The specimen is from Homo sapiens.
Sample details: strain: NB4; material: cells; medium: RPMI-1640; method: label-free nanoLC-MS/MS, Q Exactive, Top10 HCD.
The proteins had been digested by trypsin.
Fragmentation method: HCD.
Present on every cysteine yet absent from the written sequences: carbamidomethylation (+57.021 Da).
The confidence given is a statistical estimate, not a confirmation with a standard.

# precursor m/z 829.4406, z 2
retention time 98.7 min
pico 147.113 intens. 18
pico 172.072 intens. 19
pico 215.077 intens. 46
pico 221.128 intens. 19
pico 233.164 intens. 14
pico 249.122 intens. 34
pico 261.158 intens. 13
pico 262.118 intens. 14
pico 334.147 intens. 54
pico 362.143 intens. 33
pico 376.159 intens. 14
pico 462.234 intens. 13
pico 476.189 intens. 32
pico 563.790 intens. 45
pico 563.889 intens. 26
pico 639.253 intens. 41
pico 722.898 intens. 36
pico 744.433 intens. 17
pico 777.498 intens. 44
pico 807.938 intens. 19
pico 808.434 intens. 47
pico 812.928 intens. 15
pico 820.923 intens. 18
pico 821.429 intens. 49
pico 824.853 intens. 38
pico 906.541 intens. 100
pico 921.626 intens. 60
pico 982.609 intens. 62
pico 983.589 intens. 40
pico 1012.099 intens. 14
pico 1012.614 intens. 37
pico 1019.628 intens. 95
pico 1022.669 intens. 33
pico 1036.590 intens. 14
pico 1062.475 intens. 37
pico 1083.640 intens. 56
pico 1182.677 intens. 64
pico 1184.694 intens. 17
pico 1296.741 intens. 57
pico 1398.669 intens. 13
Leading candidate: [+43.0058]-GNFNYIEFTRILK
Probability correct: 99%
Modified residues: carbamylation on the N-terminus
Calculated monoisotopic mass: 1656.8624 Da
Precursor error: +2.6 ppm
Bonds covered: 8 of 12
Order not shown by the fragments: G1-N2, F8-I11
Annotation:
- y7, 906.541
- y8, 1019.628
- y9, 1182.677
- y10, 1296.741
- a3, 334.147
- b2, 215.077
- y6, 777.498
- b5, 639.253
- internal FT, 249.122
- b3, 362.143
- b4, 476.189
- internal FT-CO, 221.128
- y1, 147.113
- prec-NH3^2, 820.923
- internal NF, 262.118
- internal NFN, 376.159
- b11, 1398.669